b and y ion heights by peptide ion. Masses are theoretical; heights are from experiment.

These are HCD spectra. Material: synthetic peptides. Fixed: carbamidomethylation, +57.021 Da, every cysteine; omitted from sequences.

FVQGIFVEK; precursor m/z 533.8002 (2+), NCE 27
147.113	9	y1
247.144	51	b2
276.155	18	y2
375.203	15	b3
410.732	21	y7²⁺
432.224	6	b4
460.266	9	y8²⁺
522.292	24	y4
545.308	7	b5
635.376	7	y5
692.398	76	y6
791.445	1	b7
820.456	100	y7
919.525	11	y8

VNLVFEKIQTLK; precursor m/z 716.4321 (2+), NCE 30
147.113	17	y1
214.119	78	b2
260.197	7	y2
327.203	83	b3
361.245	8	y3
426.271	12	b4
472.284	1	b8²⁺
489.303	9	y4
503.800	9	y8²⁺
553.334	15	y9²⁺
573.340	3	b5
602.387	11	y5
609.876	25	y10²⁺
666.898	25	y11²⁺
702.382	1	b6
730.482	15	y6
859.525	24	y7
943.561	6	b8
1006.593	100	y8
1071.620	3	b9
1105.662	37	y9
1172.667	5	b10
1218.746	12	y10
1332.789	1	y11

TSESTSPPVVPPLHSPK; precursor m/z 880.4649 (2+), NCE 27
147.113	1	y1
189.087	4	b2
244.166	6	y2
318.130	4	b3
331.198	6	y3
405.162	8	b4
468.257	3	y4
506.209	2	b5
535.821	3	y10²⁺
581.341	1	y5
584.348	100	y11²⁺
593.241	6	b6
627.864	6	y12²⁺
678.388	5	y13²⁺
678.393	5	y6
690.294	1	b7
721.904	3	y14²⁺
775.446	83	y7
786.425	3	y15²⁺
874.515	12	y8
886.415	6	b9
973.583	3	y9
985.484	12	b10
1070.636	19	y10
1082.536	1	b11
1167.688	80	y11
1254.720	13	y12
1355.768	3	y13
1429.732	1	b14
1442.800	2	y14
1516.764	1	b15

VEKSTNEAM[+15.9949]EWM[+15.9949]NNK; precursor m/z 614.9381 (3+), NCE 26
147.113	9	y1
229.118	39	b2
261.156	9	y2
354.660	13	y5²⁺
357.213	3	b3
375.199	25	y3
394.693	37	b7²⁺
419.182	2	y6²⁺
430.211	37	b8²⁺
444.245	2	b4
492.699	41	y7²⁺
503.729	18	b9²⁺
522.234	42	y4
528.218	19	y8²⁺
545.293	3	b5
568.250	11	b10²⁺
659.336	10	b6
661.290	3	b11²⁺
708.313	71	y5
734.808	5	b12²⁺
788.378	30	b7
807.848	39	y13²⁺
837.356	100	y6
859.416	34	b8
872.369	28	y14²⁺
984.391	76	y7
1006.451	9	b9
1055.428	14	y8
1135.494	12	b10

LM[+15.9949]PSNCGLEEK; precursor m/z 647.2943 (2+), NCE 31
147.113	4	y1
261.127	31	b2
276.155	3	y2
405.198	2	y3
517.235	37	y9²⁺
559.254	2	b5
575.304	3	y5
590.752	6	y10²⁺
735.334	3	y6
849.377	6	y7
936.409	7	y8
1033.462	100	y9
1180.497	1	y10